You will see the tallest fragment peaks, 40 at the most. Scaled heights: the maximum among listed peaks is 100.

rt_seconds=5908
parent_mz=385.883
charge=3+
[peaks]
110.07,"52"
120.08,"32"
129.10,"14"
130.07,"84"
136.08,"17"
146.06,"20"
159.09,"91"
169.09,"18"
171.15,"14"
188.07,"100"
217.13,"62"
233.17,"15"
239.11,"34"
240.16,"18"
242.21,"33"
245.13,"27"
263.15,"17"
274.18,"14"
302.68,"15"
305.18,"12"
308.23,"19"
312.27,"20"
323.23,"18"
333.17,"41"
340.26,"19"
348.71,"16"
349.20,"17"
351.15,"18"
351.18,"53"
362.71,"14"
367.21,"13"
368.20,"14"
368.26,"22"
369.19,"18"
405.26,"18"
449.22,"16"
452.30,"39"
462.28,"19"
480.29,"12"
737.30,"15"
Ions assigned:
* 239.11 = b2 +HT
* 367.21 = b3 +K
* 480.29 = b4 +I
* 362.71 = b6++ +PF
* 349.20 = b3-H2O
* 462.28 = b4-H2O
* 452.30 = a4
* 110.07 = immonium H
* 120.08 = immonium F
* 159.09 = immonium W
Match: HTKIPFINW [99%]
Chemical formula: C57H82N14O12
Calculated mass: 1154.6237 Da
Matched intensity: 29%
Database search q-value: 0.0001
Protein: Proteolipid protein 2 (PLP2, Q04941)
Position in protein: 72-80
Organism: Homo sapiens
Neutral mass: 1154.627 Da
Stretches of unproven order: H1-T2, P5-F6, I7-W9

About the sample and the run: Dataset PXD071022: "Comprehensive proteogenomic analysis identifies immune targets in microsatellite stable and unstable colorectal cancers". Biological source: Homo sapiens. The sample: material: primary tumor tissue (colon); clinical group: colorectal adenocarcinoma; extract: HLA class I peptides (W6/32 immunoprecipitation). Digestion enzyme: none used. Acquisition instrument: Orbitrap Ascend.